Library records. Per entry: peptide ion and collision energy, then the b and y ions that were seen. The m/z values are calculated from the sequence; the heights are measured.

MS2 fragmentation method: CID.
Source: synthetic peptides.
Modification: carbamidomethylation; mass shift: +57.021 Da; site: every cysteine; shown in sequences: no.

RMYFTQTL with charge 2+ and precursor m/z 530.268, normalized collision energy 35
233.150; 318 <y2>
288.149; 45 <b2>
361.208; 91 <y3>
451.212; 182 <b3>
462.256; 91 <y4>
464.721; 999 <b7++>
598.281; 182 <b4>
609.324; 45 <y5>
699.328; 136 <b5>
827.387; 545 <b6>
928.435; 272 <b7>

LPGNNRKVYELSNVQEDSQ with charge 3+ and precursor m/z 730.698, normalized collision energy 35
234.108; 30 <y2>
349.135; 20 <y3>
440.262; 20 <b8++>
478.178; 30 <y4>
521.793; 20 <b9++>
586.315; 50 <b10++>
606.237; 100 <y5>
642.857; 190 <b11++>
686.373; 100 <b12++>
705.305; 20 <y6>
743.394; 90 <b13++>
792.928; 619 <b14++>
819.348; 20 <y7>
847.921; 40 <y14++>
856.958; 340 <b15++>
906.380; 40 <y8>
921.479; 569 <b16++>
978.992; 729 <b17++>
990.474; 60 <y17++>
1019.464; 20 <y9>
1022.508; 999 <b18++>
1039.001; 60 <y18++>

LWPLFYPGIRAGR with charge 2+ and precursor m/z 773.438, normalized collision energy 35
300.171; 40 <b2>
303.178; 20 <y3>
363.722; 10 <y7++>
397.223; 10 <b3>
445.254; 10 <y8++>
459.279; 10 <y4>
510.307; 10 <b4>
518.788; 20 <y9++>
572.363; 20 <y5>
623.856; 999 <y11++>
629.384; 40 <y6>
657.376; 20 <b5>
686.382; 20 <b12++>
716.896; 140 <y12++>
726.437; 150 <y7>
820.439; 20 <b6>
889.500; 70 <y8>
1036.569; 40 <y9>
1149.653; 20 <y10>
1243.699; 10 <b10>
1246.705; 80 <y11>
1371.757; 20 <b12>